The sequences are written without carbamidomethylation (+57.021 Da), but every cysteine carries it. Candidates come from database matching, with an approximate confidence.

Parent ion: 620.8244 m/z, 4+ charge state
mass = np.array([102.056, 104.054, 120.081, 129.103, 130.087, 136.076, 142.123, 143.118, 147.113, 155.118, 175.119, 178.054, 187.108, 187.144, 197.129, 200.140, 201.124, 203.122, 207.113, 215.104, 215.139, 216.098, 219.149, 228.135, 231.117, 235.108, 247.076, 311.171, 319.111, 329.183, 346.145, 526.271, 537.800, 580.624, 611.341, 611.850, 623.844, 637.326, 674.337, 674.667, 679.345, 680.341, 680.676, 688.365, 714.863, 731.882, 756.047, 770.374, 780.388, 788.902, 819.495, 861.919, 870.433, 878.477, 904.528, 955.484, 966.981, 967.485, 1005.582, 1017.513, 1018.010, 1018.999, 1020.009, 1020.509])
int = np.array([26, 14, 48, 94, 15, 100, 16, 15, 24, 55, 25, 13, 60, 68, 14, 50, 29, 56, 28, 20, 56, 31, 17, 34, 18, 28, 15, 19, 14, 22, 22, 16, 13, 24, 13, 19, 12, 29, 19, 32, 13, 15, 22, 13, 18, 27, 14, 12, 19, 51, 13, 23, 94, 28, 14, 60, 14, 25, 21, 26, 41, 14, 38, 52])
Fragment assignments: 175.119 -> y1, 623.844 -> y10 2+, 688.365 -> y11 2+, 731.882 -> y12 2+, 788.902 -> y13 2+, 526.271 -> y13 3+, 870.433 -> y14 2+, 580.624 -> y14 3+, 955.484 -> y16 2+, 637.326 -> y16 3+, 1020.009 -> y17 2+, 680.341 -> y17 3+, 756.047 -> y19 3+, 215.139 -> b2, 329.183 -> b3, 780.388 -> y13-NH3 2+, 861.919 -> y14-NH3 2+, 197.129 -> b2-H2O, 311.171 -> b3-H2O, 187.144 -> a2, 102.056 -> E immonium, 136.076 -> Y immonium, 680.676 -> y17 3+ iso1, 1020.509 -> y17 2+ iso1
Matches:
1) LTNLEGIYNSETEKLRSDLER | very high
Modified residues: none | Elemental formula: C105H174N30O39 | Matched intensity: 44% | Backbone bonds with an ion: 10 of 20 | Protein match: Unconventional myosin-Va (MYO5A, Q9Y4I1) | Residues: 950-970 | Organism: Homo sapiens | Order not shown by the fragments: L1-T2, G6-I7, T12-E20

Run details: The analysed material came from Homo sapiens. Adenoviral p130Cas WT/15F overexpression in HUVECs, anti-p130Cas or IgG immunoprecipitation, on-bead trypsin elution, C18 StageTip; nanoLC (40 min C18 gradient) Q Exactive positive DDA top12, MaxQuant label-free quantification. Recorded for this sample: strain: HUVEC; material: endothelial cell lysate immunoprecipitate; treatment: untreated; time: 0 min; method: nanoLC-MS/MS Q Exactive, label-free DDA. The peptides result from digestion with trypsin. Fragmentation method: HCD.